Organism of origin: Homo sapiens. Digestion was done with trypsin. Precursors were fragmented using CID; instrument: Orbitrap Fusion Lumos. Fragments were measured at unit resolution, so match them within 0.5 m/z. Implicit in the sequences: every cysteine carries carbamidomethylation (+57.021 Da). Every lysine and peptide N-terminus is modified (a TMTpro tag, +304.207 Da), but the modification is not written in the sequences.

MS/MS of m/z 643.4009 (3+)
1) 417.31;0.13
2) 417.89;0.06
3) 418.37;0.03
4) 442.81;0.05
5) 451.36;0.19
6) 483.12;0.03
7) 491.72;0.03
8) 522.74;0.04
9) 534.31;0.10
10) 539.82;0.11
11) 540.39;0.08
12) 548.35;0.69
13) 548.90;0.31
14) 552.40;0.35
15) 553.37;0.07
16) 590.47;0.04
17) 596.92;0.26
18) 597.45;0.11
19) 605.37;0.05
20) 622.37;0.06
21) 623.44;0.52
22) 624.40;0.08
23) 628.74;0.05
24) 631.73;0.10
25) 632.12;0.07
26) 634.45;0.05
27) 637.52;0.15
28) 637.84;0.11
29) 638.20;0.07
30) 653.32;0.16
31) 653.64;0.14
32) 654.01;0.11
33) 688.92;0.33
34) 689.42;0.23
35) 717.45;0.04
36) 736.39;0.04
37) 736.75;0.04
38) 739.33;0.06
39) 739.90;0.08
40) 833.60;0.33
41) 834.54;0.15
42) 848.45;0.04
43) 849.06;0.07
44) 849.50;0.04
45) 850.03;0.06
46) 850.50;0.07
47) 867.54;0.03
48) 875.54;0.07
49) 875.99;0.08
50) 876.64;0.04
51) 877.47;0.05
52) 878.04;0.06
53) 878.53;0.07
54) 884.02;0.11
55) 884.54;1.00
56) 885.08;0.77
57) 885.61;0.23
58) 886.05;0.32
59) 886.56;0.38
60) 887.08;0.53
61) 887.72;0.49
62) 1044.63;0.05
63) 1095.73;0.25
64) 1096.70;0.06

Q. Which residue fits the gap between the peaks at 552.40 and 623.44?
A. A gap of 71.04 fits alanine (A), residue mass 71.04.

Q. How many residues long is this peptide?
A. Length: 12 residues.

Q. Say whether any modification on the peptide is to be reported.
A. No, none to report.

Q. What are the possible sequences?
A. LRPVNPNPLATK, probability 99%

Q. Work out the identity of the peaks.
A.
- 451.36: y(1)
- 552.40: y(2)
- 623.44: y(3)
- 833.60: y(5)
- 417.31: y(5) 2+
- 1044.63: y(7)
- 884.54: b(5)
- 442.81: b(5) 2+
- 1095.73: b(7)
- 548.35: b(7) 2+
- 596.92: b(8) 2+
- 653.32: b(9) 2+
- 688.92: b(10) 2+
- 739.90: b(11) 2+
- 534.31: y(2)-H2O
- 867.54: b(5)-NH3
- 539.82: b(7)-NH3 2+ or b(7)-H2O 2+
- 637.52: p-H2O 3+
- 553.37: y(2) iso1
- 624.40: y(3) iso1
- 834.54: y(5) iso1
- 1096.70: b(7) iso1